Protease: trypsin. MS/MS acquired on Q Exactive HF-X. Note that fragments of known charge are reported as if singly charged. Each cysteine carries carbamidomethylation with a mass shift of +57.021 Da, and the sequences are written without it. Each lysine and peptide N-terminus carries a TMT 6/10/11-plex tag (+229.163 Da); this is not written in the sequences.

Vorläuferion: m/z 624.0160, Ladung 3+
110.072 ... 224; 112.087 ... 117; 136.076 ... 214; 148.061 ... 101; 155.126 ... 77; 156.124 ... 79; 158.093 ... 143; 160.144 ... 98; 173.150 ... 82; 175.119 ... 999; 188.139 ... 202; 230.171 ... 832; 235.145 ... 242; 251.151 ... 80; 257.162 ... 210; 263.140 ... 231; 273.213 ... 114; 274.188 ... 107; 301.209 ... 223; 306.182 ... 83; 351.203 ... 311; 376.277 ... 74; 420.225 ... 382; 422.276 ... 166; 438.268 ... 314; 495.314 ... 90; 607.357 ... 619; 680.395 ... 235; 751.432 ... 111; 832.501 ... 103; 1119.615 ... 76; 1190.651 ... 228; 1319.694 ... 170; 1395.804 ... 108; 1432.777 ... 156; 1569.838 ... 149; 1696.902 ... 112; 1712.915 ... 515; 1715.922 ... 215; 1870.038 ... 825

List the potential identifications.
  AHLEASAEKWNR (confidence 0.99)

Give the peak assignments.
110.072 (H immonium); 112.087 (R-NH3 immonium); 158.093 (y1-NH3); 175.119 (y1); 230.171 (cleaved tag); 273.213 (a1); 301.209 (b1); 438.268 (b2); 680.395 (b4); 751.432 (b5); 832.501 (y4); 1119.615 (y7); 1190.651 (y8); 1319.694 (y9); 1395.804 (b9); 1432.777 (y10); 1569.838 (y11); 1870.038 (p)